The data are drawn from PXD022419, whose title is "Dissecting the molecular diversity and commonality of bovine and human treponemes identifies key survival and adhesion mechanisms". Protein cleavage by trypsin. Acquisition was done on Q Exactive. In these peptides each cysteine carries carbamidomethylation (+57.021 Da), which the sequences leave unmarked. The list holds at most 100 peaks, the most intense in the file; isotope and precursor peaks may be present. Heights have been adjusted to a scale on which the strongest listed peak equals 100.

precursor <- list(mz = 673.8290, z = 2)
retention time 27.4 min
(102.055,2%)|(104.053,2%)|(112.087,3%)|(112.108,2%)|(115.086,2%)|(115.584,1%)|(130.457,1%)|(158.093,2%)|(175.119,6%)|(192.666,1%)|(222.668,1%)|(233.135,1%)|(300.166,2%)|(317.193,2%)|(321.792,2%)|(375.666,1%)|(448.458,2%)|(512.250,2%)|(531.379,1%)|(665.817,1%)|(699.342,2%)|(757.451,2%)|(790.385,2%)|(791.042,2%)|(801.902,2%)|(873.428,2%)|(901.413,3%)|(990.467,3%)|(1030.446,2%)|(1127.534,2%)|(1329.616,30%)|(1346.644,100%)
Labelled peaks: {"1346.644": "prec", "175.119": "y1", "990.467": "y10", "112.087": "immonium R-NH3", "901.413": "b9", "699.342": "b7", "790.385": "y8", "102.055": "immonium E", "317.193": "y3", "300.166": "y3-NH3", "104.053": "immonium M", "158.093": "y1-NH3", "873.428": "a9"}
Proposed peptide: RAEAEAAMAEAAR
P(correct): 0.90
Mods: none
Molecular formula: C53H91N19O20S
Calculated mass: 1345.6408 Da
Mass error: +1.9 ppm
Bonds covered: 6 of 12
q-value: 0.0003
Source protein: Treponemal membrane protein (TPE_0311, S5ZJS7)
Protein positions: 274-286
Neutral mass: 1345.643 Da
Order not shown by the fragments: R1-E3, A4-E5, M8-A9